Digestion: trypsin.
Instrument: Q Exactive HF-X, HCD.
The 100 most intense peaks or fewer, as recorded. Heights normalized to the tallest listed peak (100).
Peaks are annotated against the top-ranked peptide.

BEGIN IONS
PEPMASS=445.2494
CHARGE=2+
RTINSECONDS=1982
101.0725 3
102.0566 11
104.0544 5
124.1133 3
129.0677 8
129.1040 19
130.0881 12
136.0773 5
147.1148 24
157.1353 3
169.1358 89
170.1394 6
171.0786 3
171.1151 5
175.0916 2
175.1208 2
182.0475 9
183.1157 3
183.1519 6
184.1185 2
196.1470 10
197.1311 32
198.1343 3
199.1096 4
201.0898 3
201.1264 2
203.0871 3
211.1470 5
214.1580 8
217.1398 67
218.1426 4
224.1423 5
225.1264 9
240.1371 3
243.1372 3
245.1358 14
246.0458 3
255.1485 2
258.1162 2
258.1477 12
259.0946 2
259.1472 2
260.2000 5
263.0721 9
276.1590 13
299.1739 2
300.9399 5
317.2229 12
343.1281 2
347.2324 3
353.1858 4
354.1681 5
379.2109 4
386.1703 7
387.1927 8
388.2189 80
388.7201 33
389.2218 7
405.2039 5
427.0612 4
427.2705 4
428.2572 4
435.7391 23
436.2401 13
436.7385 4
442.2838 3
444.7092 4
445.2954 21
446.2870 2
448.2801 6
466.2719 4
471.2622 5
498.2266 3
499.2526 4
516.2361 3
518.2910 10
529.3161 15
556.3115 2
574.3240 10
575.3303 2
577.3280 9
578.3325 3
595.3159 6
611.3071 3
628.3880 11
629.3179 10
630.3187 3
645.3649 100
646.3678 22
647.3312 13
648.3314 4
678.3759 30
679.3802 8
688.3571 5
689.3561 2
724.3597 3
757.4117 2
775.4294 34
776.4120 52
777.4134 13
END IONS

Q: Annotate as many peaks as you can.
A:
147.1148 → y1
260.2000 → y2
317.2229 → y3
574.3240 → y5
645.3649 → y6
776.4120 → y7
245.1358 → b2
129.1040 → y1-H2O
130.0881 → y1-NH3
427.2705 → y4-H2O
428.2572 → y4-NH3
556.3115 → y5-H2O
217.1398 → a2
299.1739 → internal-QGL
386.1703 → internal-AEQG
101.0725 → immonium Q
102.0566 → immonium E
104.0544 → immonium M
218.1426 → a2 isotope
575.3303 → y5 isotope
646.3678 → y6 isotope
777.4134 → y7 isotope

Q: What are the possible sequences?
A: {"LMAEQGLK": "95%"}

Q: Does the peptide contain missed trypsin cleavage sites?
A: No.

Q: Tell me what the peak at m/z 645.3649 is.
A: m/z 645.3649 is assigned as y6, that is, the last 6 residues (AEQGLK), charge 1+.